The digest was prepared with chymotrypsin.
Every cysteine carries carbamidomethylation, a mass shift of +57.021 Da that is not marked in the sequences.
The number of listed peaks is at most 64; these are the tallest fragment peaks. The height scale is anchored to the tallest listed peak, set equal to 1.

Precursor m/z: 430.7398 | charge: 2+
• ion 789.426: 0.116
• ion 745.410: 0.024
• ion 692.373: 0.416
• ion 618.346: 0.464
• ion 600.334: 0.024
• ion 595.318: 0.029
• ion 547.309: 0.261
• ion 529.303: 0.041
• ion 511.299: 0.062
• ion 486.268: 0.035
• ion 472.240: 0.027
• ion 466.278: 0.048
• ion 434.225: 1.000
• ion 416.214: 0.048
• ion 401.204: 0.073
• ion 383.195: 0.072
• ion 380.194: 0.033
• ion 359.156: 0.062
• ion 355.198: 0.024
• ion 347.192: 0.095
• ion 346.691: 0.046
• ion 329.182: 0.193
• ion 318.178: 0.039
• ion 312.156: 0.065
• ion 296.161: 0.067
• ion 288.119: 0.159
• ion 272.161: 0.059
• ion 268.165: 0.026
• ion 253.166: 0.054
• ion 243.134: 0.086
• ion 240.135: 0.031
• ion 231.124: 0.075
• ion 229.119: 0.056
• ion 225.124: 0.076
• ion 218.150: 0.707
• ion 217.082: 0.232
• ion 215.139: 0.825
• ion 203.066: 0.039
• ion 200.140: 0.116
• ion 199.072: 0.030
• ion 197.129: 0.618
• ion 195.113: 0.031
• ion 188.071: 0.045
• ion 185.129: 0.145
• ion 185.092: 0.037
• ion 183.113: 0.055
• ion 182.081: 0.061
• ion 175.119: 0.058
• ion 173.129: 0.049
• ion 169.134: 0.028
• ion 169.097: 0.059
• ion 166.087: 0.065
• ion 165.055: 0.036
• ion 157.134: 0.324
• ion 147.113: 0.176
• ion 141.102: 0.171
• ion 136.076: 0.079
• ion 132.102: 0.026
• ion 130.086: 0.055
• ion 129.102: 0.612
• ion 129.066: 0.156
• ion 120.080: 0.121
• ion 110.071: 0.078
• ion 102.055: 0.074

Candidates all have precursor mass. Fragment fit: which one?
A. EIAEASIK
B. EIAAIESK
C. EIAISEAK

EIAISEAK (C). Compare the matched b and y ions: 4 for A, 4 for B and 7 for C.

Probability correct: 0.99
Labelled peaks:
- 147.113: y1+
- 218.150: y2+
- 347.192: y3+
- 434.225: y4+
- 547.309: y5+
- 618.346: y6+
- 243.134: b2+
- 129.102: y1-H2O+
- 130.086: y1-NH3+
- 200.140: y2-H2O+
- 329.182: y3-H2O+
- 416.214: y4-H2O+
- 529.303: y5-H2O+
- 600.334: y6-H2O+
- 225.124: b2-H2O+
- 296.161: b3-H2O+
- 102.055: a1+
- 215.139: a2+
- 157.134: internal IA-CO
- 185.129: internal IA
- 199.072: internal SE-H2O
- 217.082: internal SE
- 272.161: internal AIS
- 288.119: internal SEA
- 401.204: internal AISE